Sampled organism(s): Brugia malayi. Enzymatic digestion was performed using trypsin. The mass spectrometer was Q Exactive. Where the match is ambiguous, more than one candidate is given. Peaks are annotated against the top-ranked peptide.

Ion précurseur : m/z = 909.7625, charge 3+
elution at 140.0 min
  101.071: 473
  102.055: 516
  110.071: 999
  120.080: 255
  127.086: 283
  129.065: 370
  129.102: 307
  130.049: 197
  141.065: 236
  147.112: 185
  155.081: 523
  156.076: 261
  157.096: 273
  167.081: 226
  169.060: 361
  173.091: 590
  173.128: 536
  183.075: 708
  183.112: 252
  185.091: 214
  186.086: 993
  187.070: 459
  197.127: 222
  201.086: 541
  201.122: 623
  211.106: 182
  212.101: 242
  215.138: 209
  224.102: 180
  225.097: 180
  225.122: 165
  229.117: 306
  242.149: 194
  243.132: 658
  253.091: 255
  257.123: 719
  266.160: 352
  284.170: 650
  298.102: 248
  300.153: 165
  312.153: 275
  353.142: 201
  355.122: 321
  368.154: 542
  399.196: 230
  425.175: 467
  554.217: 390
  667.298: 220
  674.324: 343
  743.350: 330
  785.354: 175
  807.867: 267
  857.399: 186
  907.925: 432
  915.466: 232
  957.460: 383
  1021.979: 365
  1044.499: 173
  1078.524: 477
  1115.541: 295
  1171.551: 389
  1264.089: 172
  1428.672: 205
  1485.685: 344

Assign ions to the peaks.
147.112 [y1] | 284.170 [y2] | 399.196 [y3] | 674.324 [y5] | 915.466 [y7] | 1044.499 [y8] | 1115.541 [y9] | 1428.672 [y12] | 1485.685 [y13] | 743.350 [y13 2+] | 807.867 [y14 2+] | 857.399 [y15 2+] | 907.925 [y16 2+] | 957.460 [y17 2+] | 1021.979 [y18 2+] | 1078.524 [y19 2+] | 1171.551 [y21 2+] | 1264.089 [y23 2+] | 201.086 [b2] | 129.102 [y1-H2O] | 266.160 [y2-H2O] | 785.354 [y6-NH3] | 183.075 [b2-H2O] | 368.154 [b4-H2O] | 425.175 [b5-H2O] | 554.217 [b6-H2O] | 667.298 [b7-H2O] | 102.055 [a1] | 173.091 [a2] | 127.086 [int. GP-CO] | 129.065 [int. AG] | 155.081 [int. GP] | 157.096 [int. PS-CO] | 167.081 [int. PS-H2O] | 169.060 [int. GE-H2O] | 173.128 [int. VT-CO] | 183.112 [int. VT-H2O] | 185.091 [int. PS] | 186.086 [int. GQ] | 187.070 [int. GE] | 201.122 [int. VT] | 211.106 [int. EV-H2O] | 215.138 [int. EL-CO] | 225.097 [int. DH-CO] | 225.122 [int. EL-H2O] | 229.117 [int. EV] | 242.149 [int. LQ] | 243.132 [int. EL] | 253.091 [int. DH] | 257.123 [int. AGQ] | 300.153 [int. GEL] | 101.071 [imm Q] | 110.071 [imm H] | 120.080 [imm F]

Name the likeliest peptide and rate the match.
EAGQGELEVTVEGPSEAELQFQDHK (prob. 0.99)

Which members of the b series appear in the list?
b2.

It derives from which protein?
Bm6990 (Bm6990, A0A1U7F3R9), residues 1810 to 1834 (shared; other genes: 1).

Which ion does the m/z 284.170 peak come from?
Peak at m/z 284.170, assigned y2: the last 2 residues (HK), charge 1+.

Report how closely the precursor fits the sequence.
The mass error is -0.5 ppm, as the calculated m/z is 909.7630.